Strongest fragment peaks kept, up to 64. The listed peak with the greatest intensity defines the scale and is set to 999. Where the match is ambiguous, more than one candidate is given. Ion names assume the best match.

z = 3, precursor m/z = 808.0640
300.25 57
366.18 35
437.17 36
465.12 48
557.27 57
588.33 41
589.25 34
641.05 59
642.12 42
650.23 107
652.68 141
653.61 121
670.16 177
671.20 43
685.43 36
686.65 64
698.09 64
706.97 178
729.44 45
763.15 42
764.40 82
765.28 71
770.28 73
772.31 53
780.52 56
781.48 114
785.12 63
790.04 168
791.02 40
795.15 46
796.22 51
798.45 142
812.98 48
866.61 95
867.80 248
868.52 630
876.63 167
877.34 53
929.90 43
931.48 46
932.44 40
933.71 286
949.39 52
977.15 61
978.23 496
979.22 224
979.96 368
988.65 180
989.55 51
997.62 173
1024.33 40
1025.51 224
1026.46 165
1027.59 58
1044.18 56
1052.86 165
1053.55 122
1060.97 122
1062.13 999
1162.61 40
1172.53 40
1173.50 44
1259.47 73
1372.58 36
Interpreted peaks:
300.25 → b2
557.27 → b4
650.23 → y11++
670.16 → b5
671.20 → b5 isotope
706.97 → y12++
764.40 → y13++
780.52 → b6-H2O
781.48 → b6-NH3
798.45 → b6
812.98 → y14++
876.63 → y7
933.71 → y16++
988.65 → y17-H2O++
997.62 → y17++
1062.13 → y18++
1162.61 → y10
Candidates:
1. IWEQIQPDLHTNAEC(+57.02)VATYK(+6.02) [0.99]
Protein: Aminoacyl tRNA synthase complex-interacting multifunctional protein 1 (Aimp1, P31230) | Protein positions: 268-287 | Precursor neutral mass: 2421.170 Da | Order not fixed by the main ion series: I1-W2, T11-A13, E14-K20

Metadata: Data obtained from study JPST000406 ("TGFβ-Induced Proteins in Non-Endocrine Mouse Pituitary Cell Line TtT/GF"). The sample was obtained from Mus musculus. Experimental condition: strain: TtT/GF; material: cultured cells; silac mix: vehicle (light) and TGFβ (heavy); fraction: fraction 5. Protease used: trypsin. MS used: LTQ Orbitrap. The fragment scans are low resolution (about ±0.5 m/z).